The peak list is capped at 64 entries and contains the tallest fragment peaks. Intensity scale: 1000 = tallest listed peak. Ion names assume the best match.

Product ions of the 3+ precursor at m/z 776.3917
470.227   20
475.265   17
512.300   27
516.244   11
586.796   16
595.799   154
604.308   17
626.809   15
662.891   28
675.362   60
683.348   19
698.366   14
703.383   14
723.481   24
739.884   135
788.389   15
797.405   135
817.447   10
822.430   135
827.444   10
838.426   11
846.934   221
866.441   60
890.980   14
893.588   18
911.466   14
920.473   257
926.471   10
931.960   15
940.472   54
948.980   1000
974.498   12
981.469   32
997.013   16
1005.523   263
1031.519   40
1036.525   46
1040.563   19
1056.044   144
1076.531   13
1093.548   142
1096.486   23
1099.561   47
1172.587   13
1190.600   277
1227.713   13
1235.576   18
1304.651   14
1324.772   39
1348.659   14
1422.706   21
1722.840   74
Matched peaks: 475.265 (y3 +K[Carbamidomethyl]DR), 604.308 (y4 +E), 703.383 (y5 +V), 866.441 (y6 +Y), 981.469 (y7 +D), 1096.486 (y8 +D), 626.809 (y9(2+) +R), 683.348 (y10(2+) +L), 739.884 (y11(2+) +L), 797.405 (y12(2+) +D), 846.934 (y13(2+) +V), 920.473 (y14(2+) +F), 948.980 (y15(2+) +G), 1005.523 (y16(2+) +L), 1056.044 (y17(2+) +T), 1099.561 (y18(2+) +S), 1235.576 (y9-NH3), 1348.659 (y10-NH3), 788.389 (y12-H2O(2+)), 838.426 (y13-NH3(2+)), 911.466 (y14-H2O(2+)), 940.472 (y15-NH3(2+)), 997.013 (y16-NH3(2+)), 470.227 (b5-H2O)
Ranked matches: {"ESTLGFVDLLRDDYVEK[Carbamidomethyl]DR": "more likely than not"}

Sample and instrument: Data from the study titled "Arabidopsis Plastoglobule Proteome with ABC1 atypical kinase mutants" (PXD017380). Biological source: Arabidopsis thaliana. Sample conditions: strain: Col-0; time: 2.5 weeks growth; medium: soil, 16 hour photoperiod. Peptides were generated by digestion with trypsin. Instrument: Q Exactive.